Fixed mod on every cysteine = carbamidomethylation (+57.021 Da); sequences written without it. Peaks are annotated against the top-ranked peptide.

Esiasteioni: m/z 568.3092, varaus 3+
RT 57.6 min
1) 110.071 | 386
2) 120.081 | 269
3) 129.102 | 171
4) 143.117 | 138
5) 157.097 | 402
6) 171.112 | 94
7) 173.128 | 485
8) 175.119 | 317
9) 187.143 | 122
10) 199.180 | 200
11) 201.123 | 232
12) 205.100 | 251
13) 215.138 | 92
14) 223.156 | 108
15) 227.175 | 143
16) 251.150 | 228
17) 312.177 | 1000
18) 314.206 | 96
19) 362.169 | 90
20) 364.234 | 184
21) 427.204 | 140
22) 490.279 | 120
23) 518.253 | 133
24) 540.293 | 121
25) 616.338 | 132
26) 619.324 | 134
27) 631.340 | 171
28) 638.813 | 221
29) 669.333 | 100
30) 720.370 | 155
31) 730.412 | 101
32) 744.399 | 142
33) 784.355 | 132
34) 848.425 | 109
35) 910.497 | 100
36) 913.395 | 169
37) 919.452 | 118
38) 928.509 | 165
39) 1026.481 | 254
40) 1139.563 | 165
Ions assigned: 110.071 -> imm(H); 173.128 -> a2; 175.119 -> y1; 199.180 -> LL-CO internal; 201.123 -> b2; 205.100 -> y3-H2O 2+; 223.156 -> LH-CO internal; 227.175 -> LL internal; 251.150 -> LH internal; 312.177 -> y2; 314.206 -> b3; 364.234 -> LLH internal; 427.204 -> y3; 540.293 -> y4; 638.813 -> y10 2+; 669.333 -> y5; 784.355 -> y6; 913.395 -> y7; 1026.481 -> y8; 1139.563 -> y9
Top candidate: SLLLHLLEDELDHR (99%)
Modifications: none; Molecular formula: C75H123N21O24; Precursor error: +0.5 ppm; Explained intensity: 63%; Bonds covered: 12 of 13; Protein: Zinc finger C3HC-type protein 1 (ZC3HC1, Q86WB0); Protein positions: 215-228; Species: Homo sapiens; Measured neutral mass: 1701.906 Da; Residues whose order the peaks leave open: S1-L2

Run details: The sample was prepared from Homo sapiens. Ions fragmented via HCD.